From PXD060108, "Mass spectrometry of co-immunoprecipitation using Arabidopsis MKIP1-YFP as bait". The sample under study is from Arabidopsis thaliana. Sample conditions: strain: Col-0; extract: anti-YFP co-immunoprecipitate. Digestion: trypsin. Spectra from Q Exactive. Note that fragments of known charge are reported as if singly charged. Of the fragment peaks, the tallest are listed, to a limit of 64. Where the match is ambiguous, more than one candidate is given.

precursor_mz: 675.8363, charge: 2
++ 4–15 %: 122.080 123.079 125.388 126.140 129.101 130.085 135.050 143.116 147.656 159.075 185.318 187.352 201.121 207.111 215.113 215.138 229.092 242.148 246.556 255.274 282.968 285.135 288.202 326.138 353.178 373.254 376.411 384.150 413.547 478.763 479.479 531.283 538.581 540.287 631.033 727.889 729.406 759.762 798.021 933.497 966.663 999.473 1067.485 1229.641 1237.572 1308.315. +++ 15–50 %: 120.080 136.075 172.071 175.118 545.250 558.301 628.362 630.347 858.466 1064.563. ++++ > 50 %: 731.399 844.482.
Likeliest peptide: NGDGYITVNELR - secure
Modifications: none | Elemental formula: C57H91N17O21 | Monoisotopic mass: 1349.6575 Da | Precursor mass error: +0.4 ppm | Intensity explained: 43% | Cleavages seen: 8 of 11 | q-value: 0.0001 | Precursor neutral mass: 1349.658 Da | Order not fixed by the main ion series: N1-G2, G4-Y5, N9-E10
Matched peaks:
136.08,imm. Y
172.07,b2
175.12,y1
201.12,internal-TV
215.14,internal-IT
288.20,y2
531.28,y4
630.35,y5
731.40,y6
844.48,y7
1064.56,y9